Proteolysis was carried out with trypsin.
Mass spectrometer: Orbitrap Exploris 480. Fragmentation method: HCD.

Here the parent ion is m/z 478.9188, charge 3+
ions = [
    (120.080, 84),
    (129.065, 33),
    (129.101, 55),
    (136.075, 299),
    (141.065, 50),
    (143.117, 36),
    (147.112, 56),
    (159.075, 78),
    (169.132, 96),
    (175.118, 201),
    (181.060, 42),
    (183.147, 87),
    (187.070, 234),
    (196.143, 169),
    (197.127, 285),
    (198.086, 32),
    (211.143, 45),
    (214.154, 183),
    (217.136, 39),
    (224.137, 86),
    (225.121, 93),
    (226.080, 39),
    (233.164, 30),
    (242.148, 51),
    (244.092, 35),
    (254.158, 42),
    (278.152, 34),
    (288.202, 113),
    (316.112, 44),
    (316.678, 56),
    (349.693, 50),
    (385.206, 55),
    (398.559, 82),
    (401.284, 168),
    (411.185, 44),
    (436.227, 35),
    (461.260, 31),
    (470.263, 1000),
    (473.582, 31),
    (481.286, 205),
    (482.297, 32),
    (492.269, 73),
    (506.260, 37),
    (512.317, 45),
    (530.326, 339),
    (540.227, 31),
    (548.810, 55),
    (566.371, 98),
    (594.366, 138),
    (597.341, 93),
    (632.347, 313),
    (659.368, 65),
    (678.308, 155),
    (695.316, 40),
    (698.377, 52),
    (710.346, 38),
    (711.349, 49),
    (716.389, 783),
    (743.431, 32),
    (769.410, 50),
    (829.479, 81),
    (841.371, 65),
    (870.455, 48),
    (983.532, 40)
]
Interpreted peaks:
imm(Y)	136.075
b4	481.286
b3-H2O^2	175.118
y6	678.308
b5	594.366
a5	566.371
y7	841.371
y1	147.112
y1-H2O	129.101
b2	254.158
y4	506.260
y2	278.152
Possible peptides: {"RPLNIYGDVEMK": "very strong"}
Modified residues: none | Molecular formula: C63H103N17O19S | Error: +0.6 ppm | Matched intensity: 19% | Bonds covered: 7 of 11 | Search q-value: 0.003 | Protein: Bromodomain-containing protein 1 (BRD1, O95696) | Position in protein: 396-407 | Protein's organism: Homo sapiens | Residues the ladder does not order: R1-P2, L3-N4, G7-D8, V9-E10